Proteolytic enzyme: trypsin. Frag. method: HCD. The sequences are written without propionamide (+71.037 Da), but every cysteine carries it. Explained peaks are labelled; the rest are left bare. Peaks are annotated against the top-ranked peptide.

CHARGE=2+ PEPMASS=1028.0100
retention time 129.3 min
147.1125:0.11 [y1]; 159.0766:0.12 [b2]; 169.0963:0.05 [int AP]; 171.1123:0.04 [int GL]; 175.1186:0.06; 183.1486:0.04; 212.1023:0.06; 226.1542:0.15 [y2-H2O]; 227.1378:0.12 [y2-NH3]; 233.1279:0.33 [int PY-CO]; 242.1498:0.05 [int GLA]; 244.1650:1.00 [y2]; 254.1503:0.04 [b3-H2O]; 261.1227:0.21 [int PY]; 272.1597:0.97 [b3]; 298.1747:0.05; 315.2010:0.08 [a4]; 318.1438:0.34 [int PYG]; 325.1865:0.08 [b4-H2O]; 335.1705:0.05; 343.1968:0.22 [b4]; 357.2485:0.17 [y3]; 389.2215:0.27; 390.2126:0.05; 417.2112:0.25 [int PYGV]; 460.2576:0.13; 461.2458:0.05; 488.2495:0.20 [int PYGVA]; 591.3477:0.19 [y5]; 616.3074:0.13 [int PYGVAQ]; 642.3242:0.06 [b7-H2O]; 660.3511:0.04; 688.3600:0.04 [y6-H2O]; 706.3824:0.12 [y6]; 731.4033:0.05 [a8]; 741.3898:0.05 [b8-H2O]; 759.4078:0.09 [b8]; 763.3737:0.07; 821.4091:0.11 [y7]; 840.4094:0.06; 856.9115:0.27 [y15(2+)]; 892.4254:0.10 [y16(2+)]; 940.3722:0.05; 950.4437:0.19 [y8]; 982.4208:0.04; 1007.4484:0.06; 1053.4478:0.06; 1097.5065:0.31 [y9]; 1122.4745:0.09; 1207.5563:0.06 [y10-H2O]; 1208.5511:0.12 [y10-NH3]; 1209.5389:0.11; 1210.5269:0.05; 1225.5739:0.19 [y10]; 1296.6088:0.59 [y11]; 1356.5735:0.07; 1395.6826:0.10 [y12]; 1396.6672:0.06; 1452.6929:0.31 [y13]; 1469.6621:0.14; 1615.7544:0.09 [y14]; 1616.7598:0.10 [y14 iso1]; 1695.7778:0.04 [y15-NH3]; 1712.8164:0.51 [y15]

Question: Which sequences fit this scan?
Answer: TGLAPYGVAQFQ(deam)DDSFLPK - very strong

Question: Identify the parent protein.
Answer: Uncharacterized protein (PANT1444_LOCUS11002, A0A7S0HPY3, Phaeocystis antarctica), residues 314 to 332.

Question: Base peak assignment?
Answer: m/z 244.1650 is assigned as y2, that is, the last 2 residues (PK), charge 1+.